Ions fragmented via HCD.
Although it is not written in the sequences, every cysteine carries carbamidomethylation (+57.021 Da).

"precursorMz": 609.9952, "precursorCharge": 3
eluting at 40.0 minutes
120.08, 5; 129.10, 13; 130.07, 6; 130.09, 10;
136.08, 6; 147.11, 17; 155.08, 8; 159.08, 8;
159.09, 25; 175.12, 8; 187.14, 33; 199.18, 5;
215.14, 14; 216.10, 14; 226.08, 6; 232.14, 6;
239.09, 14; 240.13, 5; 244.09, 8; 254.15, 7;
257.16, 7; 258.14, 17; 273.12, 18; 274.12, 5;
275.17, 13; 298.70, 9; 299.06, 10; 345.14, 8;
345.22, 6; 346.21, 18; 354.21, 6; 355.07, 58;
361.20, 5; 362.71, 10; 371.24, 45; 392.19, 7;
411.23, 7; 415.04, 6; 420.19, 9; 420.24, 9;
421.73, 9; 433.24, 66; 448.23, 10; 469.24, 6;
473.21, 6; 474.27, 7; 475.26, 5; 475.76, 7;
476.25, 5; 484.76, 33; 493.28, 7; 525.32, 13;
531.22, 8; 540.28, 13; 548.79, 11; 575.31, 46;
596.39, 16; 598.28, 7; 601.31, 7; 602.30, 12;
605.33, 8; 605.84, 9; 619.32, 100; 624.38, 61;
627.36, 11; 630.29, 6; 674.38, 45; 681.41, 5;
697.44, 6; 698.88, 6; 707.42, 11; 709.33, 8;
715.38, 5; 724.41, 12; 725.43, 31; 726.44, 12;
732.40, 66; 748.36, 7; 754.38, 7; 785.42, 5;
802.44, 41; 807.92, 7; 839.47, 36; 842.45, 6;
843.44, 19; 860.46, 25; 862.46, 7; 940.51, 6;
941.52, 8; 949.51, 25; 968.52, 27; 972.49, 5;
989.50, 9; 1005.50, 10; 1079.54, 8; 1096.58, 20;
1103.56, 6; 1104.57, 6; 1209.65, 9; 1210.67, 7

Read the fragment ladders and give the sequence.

The 3+ precursor ion, m/z 609.9952, has neutral mass 1826.964 Da.

y series, C-terminal residue first, counted from water plus a proton (19.018):
y1 147.11: +128.09 = K
y2 275.17: +128.06 = Q
y3 346.21: +71.04 = A
y4 433.24: +87.03 = S
y5 619.32: +186.08 = W
y6 732.40: +113.08 = L/I
y7 860.46: +128.06 = Q
y8 989.50: +129.04 = E
y9 1103.56: +114.06 = N
Intact peptide (MH+) less the final y ion: 724.41 = residues left unassigned

b series read N-terminus first; origin at a proton (1.007):
b2 215.14: +214.13 = possibly L/I + T (order not shown)
b3 371.24: +156.10 = R
b5 525.32: +154.08 = possibly G + P (order not shown)
b6 624.38: +99.06 = V
b7 725.43: +101.05 = T
b8 839.47: +114.04 = N
b9 968.52: +129.05 = E
b10 1096.58: +128.06 = Q
b11 1209.65: +113.07 = L/I

Partial sequence: <214.13>R<154.08>VTNEQLWSAQK. L is written for L/I.

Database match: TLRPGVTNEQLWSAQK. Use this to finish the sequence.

214.13 = TL (calculated 214.132)
154.08 = PG (calculated 154.074)
Calculated mass 1826.964 Da; observed 1826.964 Da.

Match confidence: 99%
Peaks accounted for:
y5 619.32
y4 433.24
y6 732.40
b6 624.38
b3 371.24
b8 839.47
b9++ 484.76
a2 187.14
b7 725.43
b9 968.52
W immonium 159.09
y7 860.46
b10 1096.58
y7-NH3 843.44
y3 346.21
y1 147.11
y2-NH3 258.14
b2 215.14
int TN 216.10
y2 275.17
b10-NH3++ 540.28
b5 525.32
y1-H2O 129.10
b10++ 548.79
b7-H2O 707.42
y1-NH3 130.09
y8 989.50
b11++ M+1 605.84
y7-H2O++ 421.73
b11 1209.65
b8++ 420.24
int SA 159.08
b11++ 605.33
int TNE 345.14
b10-NH3 1079.54
int NE 244.09
int PG 155.08
b8-H2O++ 411.23
y2-H2O 257.16
int PGVTNE 598.28
y5-H2O 601.31
b9-H2O++ 475.76
int PGV 254.15
y9 1103.56
int PGVTN 469.24
y7-H2O 842.45
int NE-H2O 226.08
a7 697.44
b3-NH3 354.21
int WS 274.12
y6-NH3 715.38